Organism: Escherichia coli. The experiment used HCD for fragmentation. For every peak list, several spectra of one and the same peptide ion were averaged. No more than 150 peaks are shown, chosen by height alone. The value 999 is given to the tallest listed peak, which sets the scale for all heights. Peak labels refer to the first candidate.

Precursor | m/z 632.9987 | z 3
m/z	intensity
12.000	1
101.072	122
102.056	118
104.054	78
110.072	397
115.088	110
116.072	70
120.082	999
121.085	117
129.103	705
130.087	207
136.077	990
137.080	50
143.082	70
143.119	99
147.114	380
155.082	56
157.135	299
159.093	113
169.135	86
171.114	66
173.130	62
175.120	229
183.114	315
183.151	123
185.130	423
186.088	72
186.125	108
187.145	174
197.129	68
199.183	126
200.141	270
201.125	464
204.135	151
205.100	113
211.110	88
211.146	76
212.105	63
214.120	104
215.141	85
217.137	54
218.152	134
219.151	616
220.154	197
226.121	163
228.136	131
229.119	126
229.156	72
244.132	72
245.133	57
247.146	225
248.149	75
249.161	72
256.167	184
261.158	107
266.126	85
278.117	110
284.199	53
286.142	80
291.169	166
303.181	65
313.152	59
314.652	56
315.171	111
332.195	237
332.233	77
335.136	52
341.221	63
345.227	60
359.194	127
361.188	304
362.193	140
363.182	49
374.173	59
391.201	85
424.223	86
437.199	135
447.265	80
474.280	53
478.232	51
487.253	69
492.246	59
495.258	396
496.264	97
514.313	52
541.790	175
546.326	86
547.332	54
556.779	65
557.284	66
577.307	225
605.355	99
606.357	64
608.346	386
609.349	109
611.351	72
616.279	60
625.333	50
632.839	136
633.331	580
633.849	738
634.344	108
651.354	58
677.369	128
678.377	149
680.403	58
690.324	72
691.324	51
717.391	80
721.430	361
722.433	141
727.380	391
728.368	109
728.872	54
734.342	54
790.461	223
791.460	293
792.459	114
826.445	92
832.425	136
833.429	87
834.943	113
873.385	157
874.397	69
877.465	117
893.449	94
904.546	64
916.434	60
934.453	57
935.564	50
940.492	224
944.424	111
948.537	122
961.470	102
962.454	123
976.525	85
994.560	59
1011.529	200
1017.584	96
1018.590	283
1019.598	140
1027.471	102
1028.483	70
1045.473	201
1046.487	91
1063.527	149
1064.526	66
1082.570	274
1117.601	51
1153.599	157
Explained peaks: [(102.056, "a1"), (129.103, "y1-H2O"), (130.087, "y1-NH3"), (136.077, "imm(Y)"), (137.080, "imm(Y) 13C"), (147.114, "y1"), (200.141, "y2-H2O"), (201.125, "a2"), (211.110, "b2-H2O"), (218.152, "y2"), (229.119, "b2"), (315.171, "y3-NH3"), (332.195, "y3"), (374.173, "b3-H2O"), (391.201, "internal-LYN"), (437.199, "b8-H2O++"), (478.232, "y4-NH3"), (495.258, "y4"), (496.264, "y4 13C"), (608.346, "y5"), (609.349, "y5 13C"), (721.430, "y6"), (722.433, "y6 13C"), (834.943, "y15++"), (873.385, "b8-H2O"), (874.397, "b8-H2O 13C"), (935.564, "y8"), (944.424, "b9-H2O"), (1045.473, "b10-H2O"), (1046.487, "b10-H2O 13C")]
Best hit: EVYDRGNGATILLYNAK
Assignment confidence: secure
Mods: none | Formula: C84H133N23O27 | Calculated monoisotopic mass: 1895.9741 Da | Explained intensity: 28% | Order not shown by the fragments: E1-V2, Y3-A9, T10-I11